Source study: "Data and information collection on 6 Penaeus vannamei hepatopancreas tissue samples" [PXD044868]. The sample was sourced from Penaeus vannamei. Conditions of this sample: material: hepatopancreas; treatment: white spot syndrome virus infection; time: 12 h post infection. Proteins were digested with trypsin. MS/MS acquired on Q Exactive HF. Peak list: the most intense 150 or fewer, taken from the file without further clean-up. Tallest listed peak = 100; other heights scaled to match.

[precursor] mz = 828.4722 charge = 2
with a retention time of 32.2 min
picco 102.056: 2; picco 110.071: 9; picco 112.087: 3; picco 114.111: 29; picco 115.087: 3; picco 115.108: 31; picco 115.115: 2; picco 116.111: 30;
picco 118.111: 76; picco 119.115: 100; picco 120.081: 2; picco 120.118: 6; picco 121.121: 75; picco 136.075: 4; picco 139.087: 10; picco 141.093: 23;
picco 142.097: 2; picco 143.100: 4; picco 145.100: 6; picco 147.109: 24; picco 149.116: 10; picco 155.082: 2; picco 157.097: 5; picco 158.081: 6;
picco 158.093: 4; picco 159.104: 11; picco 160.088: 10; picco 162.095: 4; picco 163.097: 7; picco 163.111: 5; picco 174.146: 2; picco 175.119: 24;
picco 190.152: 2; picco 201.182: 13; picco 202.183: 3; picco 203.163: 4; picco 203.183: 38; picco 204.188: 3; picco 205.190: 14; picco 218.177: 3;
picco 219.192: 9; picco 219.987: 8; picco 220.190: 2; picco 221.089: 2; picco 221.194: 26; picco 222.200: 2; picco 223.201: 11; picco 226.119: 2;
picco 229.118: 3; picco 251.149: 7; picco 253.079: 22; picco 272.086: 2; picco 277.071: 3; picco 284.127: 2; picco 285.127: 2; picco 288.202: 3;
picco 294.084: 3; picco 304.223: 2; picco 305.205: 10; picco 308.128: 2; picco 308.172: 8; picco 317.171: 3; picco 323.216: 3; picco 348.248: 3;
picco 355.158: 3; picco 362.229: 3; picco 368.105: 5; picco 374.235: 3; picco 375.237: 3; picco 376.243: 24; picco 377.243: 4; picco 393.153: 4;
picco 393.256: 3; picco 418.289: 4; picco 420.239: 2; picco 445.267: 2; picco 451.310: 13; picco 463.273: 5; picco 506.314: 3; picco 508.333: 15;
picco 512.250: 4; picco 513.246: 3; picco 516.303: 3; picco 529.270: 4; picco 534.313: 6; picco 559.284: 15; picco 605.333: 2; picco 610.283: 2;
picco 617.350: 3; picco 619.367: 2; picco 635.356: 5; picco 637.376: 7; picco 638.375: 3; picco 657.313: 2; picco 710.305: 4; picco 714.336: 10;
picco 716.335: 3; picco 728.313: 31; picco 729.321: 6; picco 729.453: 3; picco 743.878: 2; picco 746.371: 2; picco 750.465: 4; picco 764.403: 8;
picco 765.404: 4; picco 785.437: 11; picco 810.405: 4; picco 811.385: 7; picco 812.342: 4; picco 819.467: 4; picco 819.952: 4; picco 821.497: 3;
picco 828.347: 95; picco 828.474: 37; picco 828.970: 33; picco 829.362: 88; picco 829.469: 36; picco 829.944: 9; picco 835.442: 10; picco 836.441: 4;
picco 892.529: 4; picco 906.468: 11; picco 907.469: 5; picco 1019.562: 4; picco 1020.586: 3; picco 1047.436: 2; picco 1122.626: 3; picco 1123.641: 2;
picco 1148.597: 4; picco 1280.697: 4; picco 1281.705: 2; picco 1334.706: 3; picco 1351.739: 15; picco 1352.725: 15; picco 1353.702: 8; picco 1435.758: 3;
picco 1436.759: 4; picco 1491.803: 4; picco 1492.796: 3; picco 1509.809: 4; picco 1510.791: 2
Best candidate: [iTRAQ8plex]-ASATEAALEGK[iTRAQ8plex]
Assignment confidence: almost certain
Alternative assignments: none found
Mods: an iTRAQ 8-plex tag on the N-terminus and an iTRAQ 8-plex tag on K11 | Chemical formula: C57[13C]14H122N18[15N]2O24 | Cleavages seen: 10 of 10 | Protein match: Putative xanthine dehydrogenase-like (C7M84_017828, A0A3R7LTW6) | Species: Penaeus vannamei | Order not shown by the fragments: none
Interpreted peaks:
114.111: tag reporter
115.108: tag reporter
115.115: tag reporter
116.111: tag reporter
118.111: tag reporter
119.115: tag reporter
120.118: tag reporter
121.121: tag reporter
348.248: a1
376.243: b1
377.243: b1 isotope
445.267: b2-H2O
451.310: y1
463.273: b2
506.314: a3
508.333: y2
516.303: b3-H2O
534.313: b3
617.350: b4-H2O
619.367: y3-H2O
635.356: b4
637.376: y3
638.375: y3 isotope
750.465: y4
764.403: b5
765.404: b5 isotope
819.467: precursor-H2O++
819.952: precursor-NH3++
821.497: y5
835.442: b6
836.441: b6 isotope
892.529: y6
906.468: b7
907.469: b7 isotope
1019.562: b8
1122.626: y8
1148.597: b9
1280.697: y10
1281.705: y10 isotope